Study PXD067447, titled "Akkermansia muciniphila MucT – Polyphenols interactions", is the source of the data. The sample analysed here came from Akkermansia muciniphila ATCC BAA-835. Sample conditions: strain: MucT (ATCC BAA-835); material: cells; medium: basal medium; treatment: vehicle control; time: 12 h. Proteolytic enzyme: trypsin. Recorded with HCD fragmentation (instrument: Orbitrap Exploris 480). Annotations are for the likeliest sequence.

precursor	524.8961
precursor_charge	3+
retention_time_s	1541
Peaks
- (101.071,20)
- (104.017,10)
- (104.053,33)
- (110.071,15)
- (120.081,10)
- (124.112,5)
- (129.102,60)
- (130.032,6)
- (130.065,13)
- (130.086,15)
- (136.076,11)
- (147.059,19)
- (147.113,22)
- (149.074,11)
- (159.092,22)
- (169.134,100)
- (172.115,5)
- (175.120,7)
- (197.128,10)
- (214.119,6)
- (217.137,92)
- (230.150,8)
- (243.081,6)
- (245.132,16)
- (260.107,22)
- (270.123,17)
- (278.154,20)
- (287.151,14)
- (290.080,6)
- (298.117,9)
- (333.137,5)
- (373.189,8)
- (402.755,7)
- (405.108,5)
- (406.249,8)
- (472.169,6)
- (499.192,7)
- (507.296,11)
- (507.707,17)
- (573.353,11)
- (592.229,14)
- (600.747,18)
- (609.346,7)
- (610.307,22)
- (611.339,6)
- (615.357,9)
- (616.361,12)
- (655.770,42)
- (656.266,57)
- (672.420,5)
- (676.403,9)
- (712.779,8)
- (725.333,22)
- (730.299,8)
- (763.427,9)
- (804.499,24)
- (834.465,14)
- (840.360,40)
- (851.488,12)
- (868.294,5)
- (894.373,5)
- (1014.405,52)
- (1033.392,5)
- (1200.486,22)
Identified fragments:
| m/z | ion |
|---|---|
| 147.113 | y_1 |
| 278.154 | y_2 |
| 406.249 | y_3 |
| 507.296 | y_4 |
| 610.307 | y_5 |
| 725.333 | y_6 |
| 840.360 | y_7 |
| 1014.405 | y_8 |
| 507.707 | y_8++ |
| 1200.486 | y_9 |
| 600.747 | y_9++ |
| 730.299 | y_11++ |
| 245.132 | b_2 |
| 373.189 | b_3 |
| 129.102 | y_1-H2O |
| 130.086 | y_1-NH3 |
| 499.192 | y_8-NH3++ |
| 592.229 | y_9-NH3++ |
| 655.770 | y_10-H2O++ |
| 656.266 | y_10-NH3++ |
| 217.137 | a_2 |
| 230.150 | internal-TK |
| 260.107 | internal-MQ |
| 290.080 | internal-C(pam)D |
| 405.108 | internal-C(pam)DD |
| 101.071 | Imm-Q |
| 104.053 | Imm-M |
| 159.092 | Imm-W |
Best match: LMQWC(pam)DDCTKMK [strong]
Modified residues: propionamide on C5
Monoisotopic mass: 1571.6605 Da
Precursor mass error: +3.8 ppm
Share of listed intensity explained: 61%
Backbone bonds with an ion: 11 of 11
Protein: Pyruvate, phosphate dikinase (Amuc_1974, B2UNS1)
Location: 564-575
Protein's organism: Akkermansia muciniphila
Observed mass: 1571.666 Da
Residues whose order the peaks leave open: none